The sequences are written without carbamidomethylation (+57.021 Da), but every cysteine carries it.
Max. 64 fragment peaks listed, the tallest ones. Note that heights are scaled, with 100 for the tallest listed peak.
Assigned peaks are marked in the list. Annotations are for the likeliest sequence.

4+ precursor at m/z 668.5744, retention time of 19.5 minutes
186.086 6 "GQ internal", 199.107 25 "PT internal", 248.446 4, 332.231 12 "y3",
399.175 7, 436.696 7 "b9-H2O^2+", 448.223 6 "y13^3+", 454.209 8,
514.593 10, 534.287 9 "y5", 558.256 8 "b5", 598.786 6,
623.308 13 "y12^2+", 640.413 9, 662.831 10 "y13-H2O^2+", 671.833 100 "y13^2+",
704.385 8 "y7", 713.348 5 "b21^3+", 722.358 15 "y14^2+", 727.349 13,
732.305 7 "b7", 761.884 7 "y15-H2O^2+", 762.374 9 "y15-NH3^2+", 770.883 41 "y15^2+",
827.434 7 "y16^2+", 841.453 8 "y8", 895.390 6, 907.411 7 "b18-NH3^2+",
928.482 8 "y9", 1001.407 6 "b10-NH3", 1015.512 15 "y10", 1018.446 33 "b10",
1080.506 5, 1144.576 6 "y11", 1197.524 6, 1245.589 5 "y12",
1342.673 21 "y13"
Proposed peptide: NKDAESSTGQIPTPTESSHGISDGKK
Reliability: near certain
Mods: none; Chemical formula: C109H179N33O45; Theoretical neutral mass: 2670.2733 Da; Precursor mass error: -1.8 ppm; Explained intensity: 84%; Backbone bonds with an ion: 14 of 25; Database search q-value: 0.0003; Observed mass: 2670.268 Da; Stretches of unproven order: N1-E5, T8-Q10, G20-I21, S22-D23, G24-K26

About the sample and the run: Sample conditions: organism: Plasmodium falciparum. Peptides were produced with trypsin as the protease. Fragmentation by HCD.